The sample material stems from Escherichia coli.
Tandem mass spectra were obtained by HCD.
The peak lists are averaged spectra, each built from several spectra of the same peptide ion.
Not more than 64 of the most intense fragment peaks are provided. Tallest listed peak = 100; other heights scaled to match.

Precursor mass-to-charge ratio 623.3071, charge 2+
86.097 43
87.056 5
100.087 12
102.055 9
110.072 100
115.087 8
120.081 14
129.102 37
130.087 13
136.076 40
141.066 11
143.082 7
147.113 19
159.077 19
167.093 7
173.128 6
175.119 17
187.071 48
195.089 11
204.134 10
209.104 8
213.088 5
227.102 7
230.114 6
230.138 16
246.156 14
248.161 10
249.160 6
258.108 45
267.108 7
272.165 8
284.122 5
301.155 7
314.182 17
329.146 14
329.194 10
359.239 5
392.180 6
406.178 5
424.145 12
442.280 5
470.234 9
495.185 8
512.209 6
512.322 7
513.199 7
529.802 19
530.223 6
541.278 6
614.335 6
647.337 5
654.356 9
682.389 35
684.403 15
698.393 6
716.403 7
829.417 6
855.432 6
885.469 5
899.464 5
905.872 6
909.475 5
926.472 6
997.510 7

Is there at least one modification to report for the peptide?
Yes. The peptide carries the following: dioxidation on E8.

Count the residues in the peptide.
Length: 12 residues.

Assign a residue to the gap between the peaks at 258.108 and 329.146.
Observed 71.038, residue mass 71.037, matched to alanine (A).

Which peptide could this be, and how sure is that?
GEAASNPE(diox)VIAR
Reliability: firm

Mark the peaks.
mz,ion
175.12,y1
246.16,y2
359.24,y3
187.07,b2
258.11,b3
329.15,b4
530.22,b6
899.46,y8-H2O
512.21,b6-H2O
513.20,b6-NH3
159.08,a2
230.11,a3
301.16,a4
86.10,imm(L/I)
87.06,imm(N)
102.06,imm(E)

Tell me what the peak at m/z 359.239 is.
The peak at m/z 359.239 is the ion y3, which here means the last 3 residues (IAR), charge 1+.

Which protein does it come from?
Phosphoenolpyruvate carboxylase (ppc, P00864), residues 95 to 106.

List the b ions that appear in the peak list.
b2, b3, b4 and b6.